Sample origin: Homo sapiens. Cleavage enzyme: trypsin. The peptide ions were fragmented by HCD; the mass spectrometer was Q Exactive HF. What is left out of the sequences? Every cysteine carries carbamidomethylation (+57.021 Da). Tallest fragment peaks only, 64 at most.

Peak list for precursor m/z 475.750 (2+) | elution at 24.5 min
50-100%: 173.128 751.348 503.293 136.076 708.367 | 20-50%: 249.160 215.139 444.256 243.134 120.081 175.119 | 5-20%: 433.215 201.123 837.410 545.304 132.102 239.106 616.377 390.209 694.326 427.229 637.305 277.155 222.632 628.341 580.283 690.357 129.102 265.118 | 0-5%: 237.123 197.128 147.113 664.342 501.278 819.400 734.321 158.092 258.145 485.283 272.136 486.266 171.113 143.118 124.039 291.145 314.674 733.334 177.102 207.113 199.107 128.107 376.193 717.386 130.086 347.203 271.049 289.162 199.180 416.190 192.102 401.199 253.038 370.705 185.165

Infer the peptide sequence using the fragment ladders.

Since the precursor at m/z 475.750 has charge 2+, its neutral mass is 949.485 Da.

Beginning at water plus a proton (19.018), read the y ions from the C-terminus:
y1 175.119: +156.101 = R
y3 347.203: +172.084 = a gap that may be A + T (this step gives no order)
y4 444.256: +97.053 = P
y5 545.304: +101.048 = T
y6 708.367: +163.063 = Y
y7 837.410: +129.043 = E
Last y -> MH+ (whole peptide): 113.08 = L/I

Together the steps give LEYTP[gap 172.084]R, with each open stretch written as its mass. L is written for L/I.

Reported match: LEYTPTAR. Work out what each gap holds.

- TA: calculated 172.085, observed 172.084
The peptide's calculated mass is 949.487 Da.

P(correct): 0.99
Fragment ions: 136.076: imm(Y), 158.092: y1-NH3, 175.119: y1, 215.139: a2, 222.632: y4++, 243.134: b2, 347.203: y3, 427.229: y4-NH3, 444.256: y4, 545.304: y5, 690.357: y6-H2O, 708.367: y6, 819.400: y7-H2O, 837.410: y7